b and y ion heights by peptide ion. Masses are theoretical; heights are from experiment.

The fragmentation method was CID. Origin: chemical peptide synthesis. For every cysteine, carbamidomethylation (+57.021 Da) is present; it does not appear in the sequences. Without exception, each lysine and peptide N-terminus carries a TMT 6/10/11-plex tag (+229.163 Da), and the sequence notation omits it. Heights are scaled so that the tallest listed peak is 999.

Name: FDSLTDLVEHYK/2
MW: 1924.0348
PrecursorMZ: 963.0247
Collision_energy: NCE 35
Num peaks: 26
376.276 230 y1+
377.239 70 b1+
492.266 490 b2+
539.339 360 y2+
579.298 130 b3+
676.398 599 y3+
692.382 150 b4+
693.859 80 b10++
717.396 70 y10++
774.909 30 y11++
775.390 130 b11++
793.429 80 b5+
805.441 330 y4+
904.509 210 y5+
908.456 999 b6+
1017.593 729 y6+
1021.540 230 b7+
1120.609 280 b8+
1132.620 140 y7+
1233.668 240 y8+
1249.651 450 b9+
1346.752 60 y9+
1386.710 170 b10+
1433.784 370 y10+
1548.811 80 y11+
1549.774 140 b11+

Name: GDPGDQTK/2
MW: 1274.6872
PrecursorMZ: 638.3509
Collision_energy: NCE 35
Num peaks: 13
287.192 30 b1+
376.276 50 y1+
402.219 869 b2+
477.323 40 y2+
499.271 10 b3+
605.382 370 y3+
671.320 300 b5+
720.409 20 y4+
777.430 10 y5+
799.378 20 b6+
874.483 999 y6+
900.426 20 b7+
989.510 10 y7+

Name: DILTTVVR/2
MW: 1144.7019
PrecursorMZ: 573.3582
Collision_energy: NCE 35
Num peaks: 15
175.119 420 y1+
274.187 100 y2+
288.179 40 y5++
344.721 70 y6++
345.197 879 b1+
373.256 90 y3+
401.263 90 y7++
458.281 729 b2+
474.303 150 y4+
672.413 310 b4+
688.435 589 y6+
773.461 709 b5+
801.519 999 y7+
872.529 889 b6+
971.597 889 b7+

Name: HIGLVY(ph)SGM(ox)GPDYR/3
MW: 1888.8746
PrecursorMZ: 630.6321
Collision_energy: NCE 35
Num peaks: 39
240.660 10 b2++
269.171 120 b3++
275.635 20 y4++
304.145 20 y5++
325.713 270 b4++
338.182 719 y2+
367.229 210 b1+
375.247 509 b5++
377.663 130 y6++
406.174 40 y7++
449.690 170 y8++
453.209 50 y3+
480.313 140 b2+
496.762 999 b6++
537.335 410 b3+
540.278 400 b7++
550.262 270 y4+
568.789 360 b8++
571.205 170 y9++
607.283 879 y5+
620.739 170 y10++
642.306 320 b9++
650.419 669 b4+
670.817 160 b10++
677.281 110 y11++
705.792 60 y12++
719.344 20 b11++
749.487 480 b5+
754.319 200 y6+
762.334 70 y13++
776.857 949 b12++
811.340 569 y7+
858.389 170 b13++
898.372 709 y8+
992.517 200 b6+
1079.549 40 b7+
1136.570 40 b8+
1141.402 400 y9+
1240.470 50 y10+

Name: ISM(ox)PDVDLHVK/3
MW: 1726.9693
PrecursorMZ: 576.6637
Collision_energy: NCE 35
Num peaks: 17
306.705 521 y3++
363.247 695 y4++
376.276 782 y1+
420.761 43 y5++
430.286 43 b2+
470.295 825 y6++
475.344 999 y2+
612.403 391 y3+
627.323 608 b9++
676.858 304 b10++
693.368 43 y10++
725.487 261 y4+
789.401 348 b5+
840.514 43 y5+
939.582 217 y6+
1003.497 348 b7+
1116.581 217 b8+

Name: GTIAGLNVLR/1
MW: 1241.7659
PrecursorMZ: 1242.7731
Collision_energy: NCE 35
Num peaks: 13
387.271 10 y3+
388.239 50 b2+
501.323 170 b3+
572.361 200 b4+
614.398 20 y5+
629.382 230 b5+
671.420 40 y6+
742.466 370 b6+
855.541 90 y8+
856.509 779 b7+
955.577 969 b8+
956.589 80 y9+
1068.661 999 b9+

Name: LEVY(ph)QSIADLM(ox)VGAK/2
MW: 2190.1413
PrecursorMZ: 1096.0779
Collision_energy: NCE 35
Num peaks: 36
343.254 170 b1+
376.276 819 y1+
447.313 140 y2+
472.297 440 b2+
489.778 330 y7++
504.334 430 y3+
525.297 40 y8++
571.365 360 b3+
581.839 20 y9++
603.403 400 y4+
625.355 40 y10++
689.384 120 y11++
750.438 220 y5+
810.899 160 y12++
814.395 290 b4+
860.433 190 y13++
863.522 480 y6+
924.954 200 y14++
942.453 280 b5+
978.549 270 y7+
1029.486 969 b6+
1049.586 999 y8+
1142.570 310 b7+
1162.670 220 y9+
1213.607 470 b8+
1249.702 280 y10+
1328.634 819 b9+
1377.761 150 y11+
1441.718 310 b10+
1588.753 330 b11+
1620.791 120 y12+
1687.822 190 b12+
1719.859 360 y13+
1744.843 60 b13+
1815.880 180 b14+
1848.902 60 y14+

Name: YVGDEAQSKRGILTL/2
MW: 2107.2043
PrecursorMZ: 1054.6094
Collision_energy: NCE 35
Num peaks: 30
393.234 200 b1+
492.302 140 b2+
549.323 70 b3+
622.898 10 y9++
658.417 150 y10++
664.350 999 b4+
672.440 80 y6+
718.893 40 b9++
722.938 969 y11++
780.451 60 y12++
793.393 300 b5+
796.943 280 b10++
808.962 60 y13++
825.454 200 b11++
858.496 180 y14++
864.430 110 b6+
881.996 669 b12++
938.538 689 b13++
989.062 390 b14++
992.489 140 b7+
1029.698 90 y7+
1079.521 40 b8+
1116.730 170 y8+
1244.789 90 y9+
1315.826 320 y10+
1436.779 60 b9+
1444.869 689 y11+
1559.895 60 y12+
1616.917 210 y13+
1715.985 170 y14+

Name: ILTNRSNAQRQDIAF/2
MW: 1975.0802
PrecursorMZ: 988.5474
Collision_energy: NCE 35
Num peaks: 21
343.254 30 b1+
456.338 20 b2+
557.386 20 b3+
653.337 10 y11++
671.429 60 b4+
692.405 70 b10++
749.394 20 y6+
756.434 100 b11++
760.882 10 y13++
813.947 999 b12++
817.424 20 y14++
827.530 40 b5+
870.489 90 b13++
877.453 20 y7+
906.008 250 b14++
948.490 40 y8+
1028.605 20 b7+
1062.533 10 y9+
1099.642 20 b8+
1149.565 30 y10+
1227.701 10 b9+

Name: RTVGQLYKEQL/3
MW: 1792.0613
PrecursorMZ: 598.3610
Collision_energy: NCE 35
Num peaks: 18
322.208 45 b4++
386.271 227 b1+
442.779 166 b6++
487.319 45 b2+
511.808 999 y6++
524.311 136 b7++
586.387 30 b3+
643.409 30 b4+
702.940 227 b8++
704.406 45 y10++
746.461 182 y4+
767.461 272 b9++
771.467 76 b5+
831.491 30 b10++
884.552 61 b6+
909.524 166 y5+
1022.608 45 y6+
1047.615 15 b7+

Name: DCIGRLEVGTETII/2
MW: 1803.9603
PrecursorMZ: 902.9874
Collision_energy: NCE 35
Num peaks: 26
345.197 50 b1+
346.234 10 y3+
505.228 20 b2+
537.284 80 b7++
565.824 10 y10++
576.324 20 y5+
586.818 50 b8++
615.329 110 b9++
618.312 20 b3+
665.853 50 b10++
675.333 10 b4+
730.893 340 y13++
732.414 20 y7+
780.898 999 b12++
831.434 30 b5+
837.440 749 b13++
944.518 10 b6+
1073.561 60 b7+
1172.630 50 b8+
1187.663 30 y11+
1229.651 100 b9+
1300.747 20 y12+
1330.699 20 b10+
1459.741 20 b11+
1460.778 60 y13+
1560.789 20 b12+